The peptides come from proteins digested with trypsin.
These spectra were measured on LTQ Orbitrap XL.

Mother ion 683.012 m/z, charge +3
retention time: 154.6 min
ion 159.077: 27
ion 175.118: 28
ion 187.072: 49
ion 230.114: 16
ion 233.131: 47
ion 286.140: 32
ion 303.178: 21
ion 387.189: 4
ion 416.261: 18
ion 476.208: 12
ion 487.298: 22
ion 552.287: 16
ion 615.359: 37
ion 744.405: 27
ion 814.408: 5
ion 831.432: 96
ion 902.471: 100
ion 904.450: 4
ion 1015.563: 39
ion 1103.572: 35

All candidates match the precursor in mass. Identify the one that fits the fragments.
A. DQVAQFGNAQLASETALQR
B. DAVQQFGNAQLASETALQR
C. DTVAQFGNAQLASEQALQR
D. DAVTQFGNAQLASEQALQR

(D)
Series b and y, matched ions: 5 for A, 6 for B, 10 for C and 12 for D.

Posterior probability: 99%
Marked peaks: 902.471 y8 | 831.432 y7 | 187.072 b2 | 1015.563 y9 | 615.359 y5 | 286.140 b3 | 175.118 y1 | 159.077 a2 | 744.405 y6 | 487.298 y4 | 303.178 y2 | 416.261 y3 | 230.114 internal TQ | 814.408 y7-17 | 387.189 b4